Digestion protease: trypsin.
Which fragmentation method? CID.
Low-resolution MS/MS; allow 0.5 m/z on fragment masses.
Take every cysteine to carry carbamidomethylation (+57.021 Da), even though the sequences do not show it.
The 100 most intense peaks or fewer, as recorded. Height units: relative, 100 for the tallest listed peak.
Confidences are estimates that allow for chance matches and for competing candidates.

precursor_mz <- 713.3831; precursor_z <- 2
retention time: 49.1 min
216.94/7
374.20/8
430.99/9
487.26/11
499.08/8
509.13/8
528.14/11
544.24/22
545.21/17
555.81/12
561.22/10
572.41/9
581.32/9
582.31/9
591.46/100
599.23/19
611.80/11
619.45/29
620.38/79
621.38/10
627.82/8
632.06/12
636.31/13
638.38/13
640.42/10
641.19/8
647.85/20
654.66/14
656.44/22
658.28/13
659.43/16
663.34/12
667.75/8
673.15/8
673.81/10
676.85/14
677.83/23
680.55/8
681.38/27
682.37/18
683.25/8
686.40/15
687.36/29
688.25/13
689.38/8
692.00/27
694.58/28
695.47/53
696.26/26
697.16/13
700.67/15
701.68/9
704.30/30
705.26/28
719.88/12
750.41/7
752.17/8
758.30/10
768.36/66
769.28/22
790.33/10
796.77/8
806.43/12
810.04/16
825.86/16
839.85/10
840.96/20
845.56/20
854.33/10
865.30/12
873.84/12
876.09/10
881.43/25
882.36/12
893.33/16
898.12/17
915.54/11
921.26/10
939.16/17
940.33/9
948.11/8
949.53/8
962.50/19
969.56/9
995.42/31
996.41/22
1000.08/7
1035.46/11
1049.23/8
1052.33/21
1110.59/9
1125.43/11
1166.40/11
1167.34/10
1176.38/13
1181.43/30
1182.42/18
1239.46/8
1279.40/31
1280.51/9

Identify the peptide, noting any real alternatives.
MIADNISHGLNLK
Est. probability: 90%

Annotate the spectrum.
y3 = 374.20, y4 = 487.26, y5 = 544.24, y6 = 681.38, y7 = 768.36, y8 = 881.43, y9 = 995.42, y10 = 1110.59, y10++ = 555.81, y11 = 1181.43, y11++ = 591.46, y12++ = 647.85, b4 = 430.99, b6 = 658.28, b10 = 1052.33, b11 = 1166.40, b12 = 1279.40, y7-H2O = 750.41, b5-NH3 = 528.14, b8-NH3 = 865.30, b9-H2O = 921.26, b10-NH3 = 1035.46, a2 = 216.94, prec-H2O++ = 704.30, y7 isotope = 769.28, y9 isotope = 996.41, b11 isotope = 1167.34, y11 isotope = 1182.42, b12 isotope = 1280.51